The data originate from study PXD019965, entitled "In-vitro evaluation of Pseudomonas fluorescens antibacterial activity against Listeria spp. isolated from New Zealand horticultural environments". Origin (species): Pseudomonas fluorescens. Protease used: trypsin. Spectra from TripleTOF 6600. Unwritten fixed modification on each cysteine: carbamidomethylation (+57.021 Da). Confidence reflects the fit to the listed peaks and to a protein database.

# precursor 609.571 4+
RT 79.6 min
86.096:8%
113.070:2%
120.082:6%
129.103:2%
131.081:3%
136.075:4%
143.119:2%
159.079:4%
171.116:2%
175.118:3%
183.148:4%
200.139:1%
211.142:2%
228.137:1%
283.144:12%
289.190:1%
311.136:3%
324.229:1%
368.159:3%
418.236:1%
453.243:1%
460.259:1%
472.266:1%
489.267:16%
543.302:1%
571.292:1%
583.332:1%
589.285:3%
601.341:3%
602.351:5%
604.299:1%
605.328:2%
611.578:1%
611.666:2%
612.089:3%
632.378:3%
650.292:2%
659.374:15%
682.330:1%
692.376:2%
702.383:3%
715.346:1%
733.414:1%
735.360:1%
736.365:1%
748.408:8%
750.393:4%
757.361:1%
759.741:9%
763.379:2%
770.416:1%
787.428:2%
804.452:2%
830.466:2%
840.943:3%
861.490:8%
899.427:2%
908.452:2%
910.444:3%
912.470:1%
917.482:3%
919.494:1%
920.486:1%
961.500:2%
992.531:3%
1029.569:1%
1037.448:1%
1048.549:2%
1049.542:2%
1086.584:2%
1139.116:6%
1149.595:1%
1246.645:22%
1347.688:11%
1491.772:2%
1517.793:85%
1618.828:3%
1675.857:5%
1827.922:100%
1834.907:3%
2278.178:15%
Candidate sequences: {"GTPILMKDINEHGIEQGLAEAAK": 0.90}
Mods: none | Calculated mass: 2434.2526 Da | Source protein: Fatty acid oxidation complex subunit alpha (fadB, Q3K9D8) | Position in protein: 337-359 | Measured neutral mass: 2434.255 Da
Fragment assignments:
289.190 → y3
418.236 → y4
489.267 → y5
602.351 → y6
659.374 → y7
787.428 → y8
1029.569 → y10
1086.584 → y11
1139.116 → y21 2+
759.741 → y21 3+
159.079 → b2
917.482 → b17 2+
129.103 → y1-H2O
200.139 → y2-H2O
770.416 → y8-NH3
908.452 → b17-H2O 2+
131.081 → a2
228.137 → a3
605.328 → precursor-NH3 4+
86.096 → L/I immonium